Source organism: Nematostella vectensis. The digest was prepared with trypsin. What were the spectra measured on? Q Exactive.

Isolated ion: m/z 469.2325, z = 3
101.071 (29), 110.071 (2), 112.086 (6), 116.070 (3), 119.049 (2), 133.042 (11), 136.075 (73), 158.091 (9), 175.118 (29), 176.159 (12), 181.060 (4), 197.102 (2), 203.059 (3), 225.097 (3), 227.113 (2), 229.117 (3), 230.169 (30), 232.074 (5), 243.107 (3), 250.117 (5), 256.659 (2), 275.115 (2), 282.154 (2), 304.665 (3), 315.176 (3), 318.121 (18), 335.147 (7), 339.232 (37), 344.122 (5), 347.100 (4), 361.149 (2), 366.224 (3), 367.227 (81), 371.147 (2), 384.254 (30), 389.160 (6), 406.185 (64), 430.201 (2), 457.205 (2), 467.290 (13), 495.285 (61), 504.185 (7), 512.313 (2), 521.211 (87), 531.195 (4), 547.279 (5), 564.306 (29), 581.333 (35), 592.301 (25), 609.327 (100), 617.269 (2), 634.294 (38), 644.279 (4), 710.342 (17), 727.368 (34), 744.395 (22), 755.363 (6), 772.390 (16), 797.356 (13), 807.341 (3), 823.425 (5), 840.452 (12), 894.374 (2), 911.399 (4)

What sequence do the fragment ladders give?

The neutral mass is 1404.676 Da for the 3+ precursor at m/z 469.2325.

y series read C-terminus first; origin at water plus a proton (19.018):
y1 175.118: +156.100 = R
y2 335.147: +160.029 = C(+57.02)
y3 406.185: +71.038 = A
y4 521.211: +115.026 = D
y5 634.294: +113.083 = L/I
y6 797.356: +163.062 = Y
y7 911.399: +114.043 = N
From the last y ion to the whole peptide (MH+): 494.28 = possibly H + Q, after taking off the terminal +229.16 (order not shown)

b series, read from the N-terminus, starting from a proton (1.007):
b1 367.227: +366.220 = H with the terminal +229.16
b2 495.285: +128.058 = Q
b3 609.327: +114.042 = N
b4 772.390: +163.063 = Y

Sequence matched: [+229.1629]-HQNYIDAC[+57.0215]R (theoretical mass 1404.677 Da). The steps do not tell L from I, so the letters chosen there are not shown by the ladders.

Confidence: confident
Fragment annotation: y1 (175.118); y2 (335.147); y3 (406.185); y4 (521.211); y5 (634.294); y6 (797.356); y7 (911.399); b1 (367.227); b2 (495.285); b3 (609.327); b4 (772.390); y1-NH3 (158.091); y2-NH3 (318.121); y3-NH3 (389.160); y4-NH3 (504.185); y5-NH3 (617.269); y7-NH3 (894.374); b3-NH3 (592.301); b4-NH3 (755.363); a1 (339.232); a2 (467.290); a3 (581.333); a4 (744.395); int ID (229.117); int AC[+57.0215] (232.074); int QN (243.107); int DAC[+57.0215] (347.100); Q immonium (101.071); H immonium (110.071); R-NH3 immonium (112.086); C(cam) immonium (133.042); Y immonium (136.075); intact tag (230.169)